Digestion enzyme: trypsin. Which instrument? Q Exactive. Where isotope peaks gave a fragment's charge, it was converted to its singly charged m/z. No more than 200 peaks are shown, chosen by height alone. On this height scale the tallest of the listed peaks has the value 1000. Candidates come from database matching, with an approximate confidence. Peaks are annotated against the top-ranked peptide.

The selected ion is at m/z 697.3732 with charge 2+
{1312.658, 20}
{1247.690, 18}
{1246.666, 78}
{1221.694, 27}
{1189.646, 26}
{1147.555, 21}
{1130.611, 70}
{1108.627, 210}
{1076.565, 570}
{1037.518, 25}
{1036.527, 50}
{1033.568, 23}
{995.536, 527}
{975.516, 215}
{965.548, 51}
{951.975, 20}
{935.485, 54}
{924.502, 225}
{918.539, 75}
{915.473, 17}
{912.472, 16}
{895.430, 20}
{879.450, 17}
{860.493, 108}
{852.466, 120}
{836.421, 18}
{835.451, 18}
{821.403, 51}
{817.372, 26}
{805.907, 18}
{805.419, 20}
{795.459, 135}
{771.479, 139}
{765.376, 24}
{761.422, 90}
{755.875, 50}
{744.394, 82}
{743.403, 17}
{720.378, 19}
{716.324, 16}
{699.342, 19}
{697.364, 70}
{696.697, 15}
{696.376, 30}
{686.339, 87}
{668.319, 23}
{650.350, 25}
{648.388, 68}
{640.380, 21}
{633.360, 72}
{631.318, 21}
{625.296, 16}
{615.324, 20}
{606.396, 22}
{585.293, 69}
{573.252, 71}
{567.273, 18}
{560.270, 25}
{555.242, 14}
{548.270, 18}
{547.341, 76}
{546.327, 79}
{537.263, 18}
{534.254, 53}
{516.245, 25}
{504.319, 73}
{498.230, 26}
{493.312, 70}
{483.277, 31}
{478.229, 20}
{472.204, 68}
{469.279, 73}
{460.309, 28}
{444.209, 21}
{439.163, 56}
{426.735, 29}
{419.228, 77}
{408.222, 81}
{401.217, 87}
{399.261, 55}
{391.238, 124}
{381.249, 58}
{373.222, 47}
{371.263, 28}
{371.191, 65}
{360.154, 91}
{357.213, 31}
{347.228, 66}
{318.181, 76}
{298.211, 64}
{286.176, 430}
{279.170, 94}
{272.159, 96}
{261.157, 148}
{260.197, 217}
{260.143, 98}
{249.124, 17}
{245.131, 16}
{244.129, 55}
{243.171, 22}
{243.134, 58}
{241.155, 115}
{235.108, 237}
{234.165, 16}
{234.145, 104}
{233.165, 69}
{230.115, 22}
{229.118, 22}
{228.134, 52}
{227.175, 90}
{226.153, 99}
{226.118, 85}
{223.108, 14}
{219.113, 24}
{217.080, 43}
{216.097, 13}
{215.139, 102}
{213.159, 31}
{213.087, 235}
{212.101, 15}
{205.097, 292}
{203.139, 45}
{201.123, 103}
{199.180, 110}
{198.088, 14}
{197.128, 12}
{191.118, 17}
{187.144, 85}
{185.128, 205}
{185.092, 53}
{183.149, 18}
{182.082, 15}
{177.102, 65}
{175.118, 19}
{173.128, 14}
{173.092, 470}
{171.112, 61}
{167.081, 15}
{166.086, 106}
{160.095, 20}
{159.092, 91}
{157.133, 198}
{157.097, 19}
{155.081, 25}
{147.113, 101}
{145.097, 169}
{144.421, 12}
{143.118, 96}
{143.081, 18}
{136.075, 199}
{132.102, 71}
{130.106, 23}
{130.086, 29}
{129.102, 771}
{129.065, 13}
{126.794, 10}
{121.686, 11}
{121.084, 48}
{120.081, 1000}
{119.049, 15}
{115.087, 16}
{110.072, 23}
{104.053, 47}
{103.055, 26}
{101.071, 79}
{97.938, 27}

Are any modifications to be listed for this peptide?
No modifications to list.

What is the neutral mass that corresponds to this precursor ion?
1392.732 Da, calculated as (m/z − 1.00728) × 2.

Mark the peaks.
101.071 (imm Q) | 104.053 (imm M) | 120.081 (imm F) | 121.084 (imm F iso1) | 132.102 (y1) | 177.102 (a2) | 205.097 (b2) | 243.171 (y2-NH3) | 260.197 (y2) | 272.159 (internal-GIT) | 318.181 (b3) | 371.191 (internal-QEL) | 391.238 (y3) | 401.217 (b4-H2O) | 419.228 (b4) | 444.209 (internal-TDVQ) | 472.204 (internal-DVQE) | 504.319 (y4) | 516.245 (b5-H2O) | 534.254 (b5) | 633.360 (y5) | 744.394 (y6-NH3) | 761.422 (y6) | 860.493 (y7) | 975.516 (y8) | 1076.565 (y9) | 1189.646 (y10) | 1246.666 (y11)

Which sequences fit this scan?
FGITDVQELMKL 99%

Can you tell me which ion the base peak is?
m/z 120.081 = imm F; the immonium ion of phenylalanine.

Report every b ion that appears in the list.
b2, b3, b4 and b5.

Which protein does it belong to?
Opine dehydrogenase domain-containing protein (NEMVEDRAFT_v1g179381, A7RLH1), residues 391 to 402.

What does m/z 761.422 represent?
m/z 761.422 is assigned as y6, that is, the last 6 residues (QELMKL), charge 1+.